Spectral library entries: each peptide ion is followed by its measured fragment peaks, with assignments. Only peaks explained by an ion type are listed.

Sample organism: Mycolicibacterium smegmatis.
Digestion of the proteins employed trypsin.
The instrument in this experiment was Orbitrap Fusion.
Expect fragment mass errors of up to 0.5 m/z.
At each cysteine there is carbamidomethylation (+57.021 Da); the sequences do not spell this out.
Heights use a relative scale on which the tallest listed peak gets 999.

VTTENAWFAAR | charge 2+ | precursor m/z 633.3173
120.23(547) <immonium F>
159.04(185) <immonium W>
173.13(494) <a2>
183.08(211) <b2-H2O>
201.14(420) <b2>
284.21(233) <b3-H2O>
317.15(395) <y3>
464.32(591) <y4>
650.38(826) <y5>
651.37(225) <y5+i>
721.46(366) <y6>
835.48(706) <y7>
836.46(228) <y7+i>
964.47(384) <y8>
1065.60(999) <y9>
1066.58(308) <y9+i>
1166.64(183) <y10>
Confidence: confident, 99%

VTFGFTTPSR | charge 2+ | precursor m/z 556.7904
120.23(473) <immonium F>
157.07(159) <y1-H2O>
173.23(879) <a2>
175.08(507) <y1>
201.20(273) <b2>
359.22(201) <y3>
460.32(387) <y4>
461.43(131) <y4+i>
507.48(143) <y9²⁺>
561.35(541) <y5>
708.29(375) <y6>
765.34(999) <y7>
766.47(380) <y7+i>
912.49(762) <y8>
913.57(293) <y8+i>
Confidence: confident, 99%